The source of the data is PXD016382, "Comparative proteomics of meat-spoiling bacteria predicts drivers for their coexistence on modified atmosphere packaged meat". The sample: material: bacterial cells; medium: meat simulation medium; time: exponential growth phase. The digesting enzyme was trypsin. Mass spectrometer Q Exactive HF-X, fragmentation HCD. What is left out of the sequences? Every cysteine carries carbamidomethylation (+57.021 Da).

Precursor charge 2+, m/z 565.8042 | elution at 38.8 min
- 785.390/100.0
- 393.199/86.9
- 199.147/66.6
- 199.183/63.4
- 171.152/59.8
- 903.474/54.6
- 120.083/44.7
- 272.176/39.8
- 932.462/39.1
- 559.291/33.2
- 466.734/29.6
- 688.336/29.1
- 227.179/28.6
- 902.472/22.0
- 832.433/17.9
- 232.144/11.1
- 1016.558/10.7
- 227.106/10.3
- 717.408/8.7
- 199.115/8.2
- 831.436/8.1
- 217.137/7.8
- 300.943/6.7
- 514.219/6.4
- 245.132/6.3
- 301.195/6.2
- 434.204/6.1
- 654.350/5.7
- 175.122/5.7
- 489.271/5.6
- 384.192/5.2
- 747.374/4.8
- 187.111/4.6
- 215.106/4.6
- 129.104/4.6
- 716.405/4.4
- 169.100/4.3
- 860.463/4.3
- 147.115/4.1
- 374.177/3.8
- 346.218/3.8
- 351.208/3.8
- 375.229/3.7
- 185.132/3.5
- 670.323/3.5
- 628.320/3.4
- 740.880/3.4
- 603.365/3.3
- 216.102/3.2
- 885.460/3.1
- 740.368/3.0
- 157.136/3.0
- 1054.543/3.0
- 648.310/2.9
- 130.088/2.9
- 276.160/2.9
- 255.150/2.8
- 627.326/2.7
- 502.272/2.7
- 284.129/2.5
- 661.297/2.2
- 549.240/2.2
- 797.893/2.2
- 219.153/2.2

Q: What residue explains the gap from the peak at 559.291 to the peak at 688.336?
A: Difference 129.045, in line with glutamate (E) (residue mass 129.043).

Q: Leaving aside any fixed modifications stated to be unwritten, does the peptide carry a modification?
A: None.

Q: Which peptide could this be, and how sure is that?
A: VVFPEGTEPR
How sure: 0.99

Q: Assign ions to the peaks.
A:
m/z 120.083: immonium F
m/z 171.152: a2
m/z 175.122: y1
m/z 199.147: b2
m/z 217.137: internal FP-CO
m/z 227.106: internal PE
m/z 245.132: internal FP
m/z 255.150: y2-NH3
m/z 272.176: y2
m/z 284.129: internal PEG
m/z 346.218: b3
m/z 374.177: internal FPE
m/z 384.192: y3-NH3
m/z 393.199: y7++
m/z 466.734: y8++
m/z 502.272: y4
m/z 514.219: internal PEGTE
m/z 559.291: y5
m/z 670.323: y6-H2O
m/z 688.336: y6
m/z 785.390: y7
m/z 932.462: y8

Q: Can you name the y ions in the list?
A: y1, y2, y4, y5, y6, y7 and y8.

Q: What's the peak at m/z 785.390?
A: That peak, m/z 785.390, is y7: the last 7 residues (PEGTEPR), charge 1+.

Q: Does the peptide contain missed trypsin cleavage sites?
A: Missed cleavages: none.

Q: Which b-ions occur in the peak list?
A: b2 and b3.